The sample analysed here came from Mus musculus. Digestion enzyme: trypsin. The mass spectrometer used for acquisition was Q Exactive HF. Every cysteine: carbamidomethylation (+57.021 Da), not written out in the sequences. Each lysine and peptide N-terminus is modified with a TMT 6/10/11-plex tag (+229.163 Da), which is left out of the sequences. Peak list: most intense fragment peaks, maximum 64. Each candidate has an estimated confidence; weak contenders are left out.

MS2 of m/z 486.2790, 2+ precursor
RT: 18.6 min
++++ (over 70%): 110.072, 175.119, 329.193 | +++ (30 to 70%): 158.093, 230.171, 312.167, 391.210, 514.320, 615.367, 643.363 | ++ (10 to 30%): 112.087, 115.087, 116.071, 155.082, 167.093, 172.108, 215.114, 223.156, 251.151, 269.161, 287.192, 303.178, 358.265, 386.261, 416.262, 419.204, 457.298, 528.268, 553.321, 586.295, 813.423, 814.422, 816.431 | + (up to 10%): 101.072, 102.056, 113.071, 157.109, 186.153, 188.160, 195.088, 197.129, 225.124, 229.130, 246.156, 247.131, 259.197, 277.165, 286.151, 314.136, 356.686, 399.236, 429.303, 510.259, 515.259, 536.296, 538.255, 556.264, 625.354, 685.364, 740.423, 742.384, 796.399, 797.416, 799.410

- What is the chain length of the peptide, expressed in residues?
  Its length is 8 residues.

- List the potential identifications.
  * GVAGEPGR (confident, 99%)

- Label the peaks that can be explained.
  329.193,y3
175.119,y1
615.367,a5
312.167,y3-NH3
643.363,b5
514.320,b4
230.171,whole tag
158.093,y1-NH3
386.261,b2
457.298,b3
287.192,b1
358.265,a2
112.087,Imm-R-NH3
215.114,y2-NH3
155.082,internal PG
586.295,y6
102.056,Imm-E
515.259,y5
259.197,a1
429.303,a3
157.109,y1-H2O
625.354,b5-H2O
685.364,y7

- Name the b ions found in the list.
  b1, b2, b3, b4 and b5.

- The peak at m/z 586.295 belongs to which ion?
  m/z 586.295, ion y6, the last 6 residues (AGEPGR), charge 1+.